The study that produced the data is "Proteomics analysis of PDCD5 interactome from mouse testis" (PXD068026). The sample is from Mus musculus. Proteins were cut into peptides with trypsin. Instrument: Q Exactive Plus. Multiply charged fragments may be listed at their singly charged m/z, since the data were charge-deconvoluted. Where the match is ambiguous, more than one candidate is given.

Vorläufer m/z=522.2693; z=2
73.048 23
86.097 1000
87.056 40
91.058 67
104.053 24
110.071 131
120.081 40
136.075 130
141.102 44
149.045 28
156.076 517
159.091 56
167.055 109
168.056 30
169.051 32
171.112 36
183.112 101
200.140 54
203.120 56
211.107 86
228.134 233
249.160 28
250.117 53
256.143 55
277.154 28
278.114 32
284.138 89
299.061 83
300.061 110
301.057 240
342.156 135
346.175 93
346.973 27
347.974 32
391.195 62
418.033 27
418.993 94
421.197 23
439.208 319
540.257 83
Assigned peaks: 156.076 y1 +H, 342.156 y2 +W, 439.208 y3 +P, 540.257 y4 +T, 228.134 b2 +IN, 391.195 b3 +Y, 421.197 y3-H2O, 211.107 b2-NH3, 200.140 a2, 249.160 internal-YL-CO, 250.117 internal-NY-CO, 256.143 internal-PW-CO, 277.154 internal-YL, 278.114 internal-NY, 284.138 internal-PW, 86.097 imm L/I, 87.056 imm N, 110.071 imm H, 136.075 imm Y, 159.091 imm W
Shortlist:
- INYLTPWH | 99%
Elemental formula: C51H70N12O12 | Monoisotopic mass: 1042.5236 Da | Share of listed intensity explained: 71% | Bonds covered: 6 of 7 | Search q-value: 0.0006 | Protein match: Sperm microtubule inner protein 8 (Spmip8, Q6IMH0) | Location: 209-216 | Neutral mass: 1042.524 Da | Order not shown by the fragments: I1-N2